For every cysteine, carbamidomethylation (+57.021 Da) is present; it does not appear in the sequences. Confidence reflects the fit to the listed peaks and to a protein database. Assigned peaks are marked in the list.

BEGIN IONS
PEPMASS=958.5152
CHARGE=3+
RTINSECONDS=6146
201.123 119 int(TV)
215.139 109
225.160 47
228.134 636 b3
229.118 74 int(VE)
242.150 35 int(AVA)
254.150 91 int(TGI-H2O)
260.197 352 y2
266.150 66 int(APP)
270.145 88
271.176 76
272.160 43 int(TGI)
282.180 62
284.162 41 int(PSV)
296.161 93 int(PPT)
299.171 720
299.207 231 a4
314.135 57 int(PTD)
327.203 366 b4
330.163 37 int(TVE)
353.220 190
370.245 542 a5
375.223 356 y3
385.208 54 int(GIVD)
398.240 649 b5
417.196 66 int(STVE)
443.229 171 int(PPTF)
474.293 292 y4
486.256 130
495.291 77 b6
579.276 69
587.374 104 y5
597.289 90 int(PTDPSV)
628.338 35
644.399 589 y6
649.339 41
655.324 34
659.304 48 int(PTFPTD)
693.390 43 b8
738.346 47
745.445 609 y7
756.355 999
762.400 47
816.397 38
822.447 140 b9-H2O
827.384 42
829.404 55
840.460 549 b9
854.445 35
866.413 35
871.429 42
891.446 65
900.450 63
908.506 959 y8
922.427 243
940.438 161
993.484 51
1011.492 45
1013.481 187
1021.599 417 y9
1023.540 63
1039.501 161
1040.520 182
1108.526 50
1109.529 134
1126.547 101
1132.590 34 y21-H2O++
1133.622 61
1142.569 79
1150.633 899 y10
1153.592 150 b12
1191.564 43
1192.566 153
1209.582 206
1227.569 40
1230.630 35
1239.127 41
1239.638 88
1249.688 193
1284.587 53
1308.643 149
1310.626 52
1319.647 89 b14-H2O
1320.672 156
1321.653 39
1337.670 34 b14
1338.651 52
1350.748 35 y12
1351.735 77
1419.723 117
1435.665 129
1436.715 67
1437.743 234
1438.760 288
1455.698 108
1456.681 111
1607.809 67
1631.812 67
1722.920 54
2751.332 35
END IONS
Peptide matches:
1. GVAVAPPTFPTDPSVSTVEIYTGIVDIK (confidence 99%)
Chemical formula: C132H209N29O42
Bonds covered: 18 of 27
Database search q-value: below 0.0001
Protein's organism: Sordaria macrospora
Precursor neutral mass: 2872.524 Da
Stretches of unproven order: G1-A3, P7-T8, P10-D12, P13-S14, V15-S16, T17-V18, I27-K28

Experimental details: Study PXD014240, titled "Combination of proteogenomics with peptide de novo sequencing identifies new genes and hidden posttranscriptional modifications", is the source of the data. The origin of the sample is Sordaria macrospora. Recorded for this sample: strain: R19027 (wild type); genotype: wild type; genome: PRJNA391581; material: mycelium; time: 7 days; medium: BMM liquid medium; method: trypsin digestion, pH 8. Proteolysis: trypsin.